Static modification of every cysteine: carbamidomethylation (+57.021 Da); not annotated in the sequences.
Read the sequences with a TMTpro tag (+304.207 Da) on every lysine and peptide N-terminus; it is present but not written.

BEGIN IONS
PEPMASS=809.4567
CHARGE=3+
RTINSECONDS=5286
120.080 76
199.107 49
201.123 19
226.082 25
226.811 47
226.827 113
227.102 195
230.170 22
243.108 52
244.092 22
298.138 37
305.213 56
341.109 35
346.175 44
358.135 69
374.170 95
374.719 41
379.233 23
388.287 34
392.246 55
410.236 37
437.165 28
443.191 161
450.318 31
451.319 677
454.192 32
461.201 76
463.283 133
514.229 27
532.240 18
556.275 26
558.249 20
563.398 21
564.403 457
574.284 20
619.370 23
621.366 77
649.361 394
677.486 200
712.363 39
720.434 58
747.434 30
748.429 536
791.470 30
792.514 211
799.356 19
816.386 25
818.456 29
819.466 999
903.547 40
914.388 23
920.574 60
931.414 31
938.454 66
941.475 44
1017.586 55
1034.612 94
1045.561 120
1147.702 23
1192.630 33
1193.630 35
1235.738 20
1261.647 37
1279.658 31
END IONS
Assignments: 451.319 y1+; 564.403 y2+; 677.486 y3+; 792.514 y4+; 920.574 y5+; 1034.612 y6+; 1147.702 y7+; 392.246 b1+; 463.283 b2+; 649.361 b3+; 748.429 b4+; 819.466 b5+; 1045.561 b7+; 1192.630 b8+; 1279.658 b9+; 903.547 y5-NH3+; 1017.586 y6-NH3+; 1261.647 b9-H2O+; 621.366 a3+; 720.434 a4+; 791.470 a5+; 199.107 internal-PE-CO; 201.123 internal-SL; 227.102 internal-PE; 243.108 internal-NQ; 244.092 internal-QD; 298.138 internal-APE; 358.135 internal-NQD; 374.170 internal-PEF; 461.201 internal-PEFS; 574.284 internal-PEFSL; 120.080 immonium F; 305.213 whole tag; 1193.630 b8+ 13C
Matches:
- SAWVAPEFSLNQDLLK: 0.99
Formula: C100[13C]14H178N22[15N]4O31 | Precursor error: -0.8 ppm | Matched intensity: 82% | Bond coverage: 14 of 15 | Protein's organism: Bdellovibrio bacteriovorus | Precursor neutral mass: 2425.348 Da

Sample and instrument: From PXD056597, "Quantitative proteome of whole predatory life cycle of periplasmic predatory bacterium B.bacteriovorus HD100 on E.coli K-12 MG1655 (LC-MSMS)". The biological material was derived from Bdellovibrio bacteriovorus HD100. Recorded for this sample: strain: HD100 and K-12 MG1655; material: cell pellet; genotype: wild type; medium: Ca/HEPES buffer. Enzymatic digestion was performed using trypsin. For these measurements the instrument was Orbitrap Fusion Lumos.